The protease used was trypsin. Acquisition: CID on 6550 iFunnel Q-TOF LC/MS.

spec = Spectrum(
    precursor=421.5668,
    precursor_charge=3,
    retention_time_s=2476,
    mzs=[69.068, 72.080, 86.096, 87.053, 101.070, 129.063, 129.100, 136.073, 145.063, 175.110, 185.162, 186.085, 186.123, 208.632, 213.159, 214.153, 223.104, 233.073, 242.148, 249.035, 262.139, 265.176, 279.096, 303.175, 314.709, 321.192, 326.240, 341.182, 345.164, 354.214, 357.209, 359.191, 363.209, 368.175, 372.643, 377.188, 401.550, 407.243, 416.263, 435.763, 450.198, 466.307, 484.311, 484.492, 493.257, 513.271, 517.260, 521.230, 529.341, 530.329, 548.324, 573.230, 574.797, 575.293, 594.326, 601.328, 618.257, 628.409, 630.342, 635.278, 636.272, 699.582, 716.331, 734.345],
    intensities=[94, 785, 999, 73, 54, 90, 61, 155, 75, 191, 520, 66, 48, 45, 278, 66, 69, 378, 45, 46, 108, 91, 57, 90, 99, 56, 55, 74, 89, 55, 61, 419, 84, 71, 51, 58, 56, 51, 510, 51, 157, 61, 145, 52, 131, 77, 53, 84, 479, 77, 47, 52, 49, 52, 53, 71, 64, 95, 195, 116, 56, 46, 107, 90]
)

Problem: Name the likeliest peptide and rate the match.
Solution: AGSYAANVIIQR
Probability: 99%
Other contenders: none found

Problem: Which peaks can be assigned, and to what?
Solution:
m/z 72.08: immonium V
m/z 86.10: immonium L/I
m/z 101.07: a(2)
m/z 129.06: b(2)
m/z 136.07: immonium Y
m/z 185.16: VI-CO internal
m/z 186.09: AN internal
m/z 208.63: y(3)^2
m/z 213.16: VI internal
m/z 214.15: IQ-CO internal
m/z 242.15: IQ internal
m/z 265.18: y(4)^2
m/z 303.18: y(2)
m/z 314.71: y(5)^2
m/z 326.24: VII internal
m/z 407.24: y(7)^2
m/z 416.26: y(3)
m/z 450.20: b(5)
m/z 521.23: b(6)
m/z 529.34: y(4)
m/z 618.26: b(7)-NH3
m/z 628.41: y(5)
m/z 635.28: b(7)
m/z 716.33: b(8)-H2O
m/z 734.35: b(8)

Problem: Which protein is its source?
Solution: Adenosine kinase (L484_013051, W9SI26, Morus notabilis), residues 318 to 329.

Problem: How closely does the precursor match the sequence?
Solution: Theoretical m/z 421.5666; mass error +0.5 ppm.

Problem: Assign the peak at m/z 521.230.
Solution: Assignment for m/z 521.230: b(6), i.e. the first 6 residues (AGSYAA), charge 1+.